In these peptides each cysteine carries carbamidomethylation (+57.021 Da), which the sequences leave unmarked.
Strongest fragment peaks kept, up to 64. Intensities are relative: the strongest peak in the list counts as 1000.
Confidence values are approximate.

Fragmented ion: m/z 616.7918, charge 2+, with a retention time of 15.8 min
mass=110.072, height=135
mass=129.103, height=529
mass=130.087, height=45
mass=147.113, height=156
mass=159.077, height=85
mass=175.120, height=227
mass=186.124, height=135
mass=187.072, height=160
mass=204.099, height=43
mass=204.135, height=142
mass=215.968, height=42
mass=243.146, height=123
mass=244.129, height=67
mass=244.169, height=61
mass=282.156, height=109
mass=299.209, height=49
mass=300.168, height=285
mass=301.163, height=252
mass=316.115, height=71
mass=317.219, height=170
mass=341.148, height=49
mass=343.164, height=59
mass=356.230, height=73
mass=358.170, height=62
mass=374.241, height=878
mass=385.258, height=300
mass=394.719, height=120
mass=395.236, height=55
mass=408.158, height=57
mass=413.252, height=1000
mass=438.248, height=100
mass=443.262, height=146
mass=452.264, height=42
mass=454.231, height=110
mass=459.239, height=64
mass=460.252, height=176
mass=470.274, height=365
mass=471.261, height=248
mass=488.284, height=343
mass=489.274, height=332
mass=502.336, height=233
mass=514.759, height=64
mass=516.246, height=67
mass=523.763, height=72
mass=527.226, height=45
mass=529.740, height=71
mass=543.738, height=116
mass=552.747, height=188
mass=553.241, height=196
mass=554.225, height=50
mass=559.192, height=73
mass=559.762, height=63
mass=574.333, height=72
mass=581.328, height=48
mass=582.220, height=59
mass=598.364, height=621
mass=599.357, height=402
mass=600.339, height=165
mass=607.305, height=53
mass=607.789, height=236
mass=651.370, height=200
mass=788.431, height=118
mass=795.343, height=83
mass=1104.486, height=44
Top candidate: GEEEHGRPGHK
Confidence: firm
Other contenders: none close
Modified residues: none
Chemical formula: C50H77N19O18
Matched intensity: 23%
Source protein: Uncharacterized protein (Esi_0020_0174, D8LI04)
Protein positions: 21-31
Species: Ectocarpus siliculosus
Neutral mass: 1231.569 Da
Explained peaks: 110.072 is immonium H, 129.103 is y(1)-H2O, 130.087 is y(1)-NH3, 147.113 is y(1), 159.077 is a(2), 187.072 is b(2), 316.115 is b(3), 394.719 is y(7)++, 438.248 is y(4), 459.239 is y(8)++, 514.759 is y(9)-H2O++, 523.763 is y(9)++, 543.738 is b(10)++, 554.225 is a(5), 582.220 is b(5), 607.789 is precursor-H2O++, 651.370 is y(6), 788.431 is y(7), 795.343 is b(7)

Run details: Species sampled: Ectocarpus siliculosus. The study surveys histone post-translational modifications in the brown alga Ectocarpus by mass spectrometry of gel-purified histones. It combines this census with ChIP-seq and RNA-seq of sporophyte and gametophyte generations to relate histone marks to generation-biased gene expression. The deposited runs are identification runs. Recorded for this sample: strain: Ec32; material: histones from isolated nuclei; extract: acid-extracted histones, SDS-PAGE gel band, protease digest. Digestion: trypsin. Setup: Q Exactive HF-X, HCD.